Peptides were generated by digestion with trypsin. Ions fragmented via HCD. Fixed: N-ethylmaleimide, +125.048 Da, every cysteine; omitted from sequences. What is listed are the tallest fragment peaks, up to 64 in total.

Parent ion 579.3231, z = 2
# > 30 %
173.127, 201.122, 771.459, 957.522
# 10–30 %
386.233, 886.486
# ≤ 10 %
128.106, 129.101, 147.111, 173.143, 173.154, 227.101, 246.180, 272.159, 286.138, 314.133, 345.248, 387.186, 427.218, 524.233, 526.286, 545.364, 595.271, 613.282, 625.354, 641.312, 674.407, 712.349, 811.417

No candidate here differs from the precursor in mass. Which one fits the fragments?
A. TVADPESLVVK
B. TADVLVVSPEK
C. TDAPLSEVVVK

TVADPESLVVK, candidate A.

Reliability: secure
What each peak is: 147.111 = y1, 246.180 = y2, 345.248 = y3, 545.364 = y5, 674.407 = y6, 771.459 = y7, 386.233 = y7++, 886.486 = y8, 957.522 = y9, 201.122 = b2, 272.159 = b3, 387.186 = b4, 613.282 = b6, 129.101 = y1-H2O, 595.271 = b6-H2O, 173.127 = a2, 227.101 = internal PE, 286.138 = internal VAD, 314.133 = internal PES, 427.218 = internal PESL, 526.286 = internal PESLV, 625.354 = internal PESLVV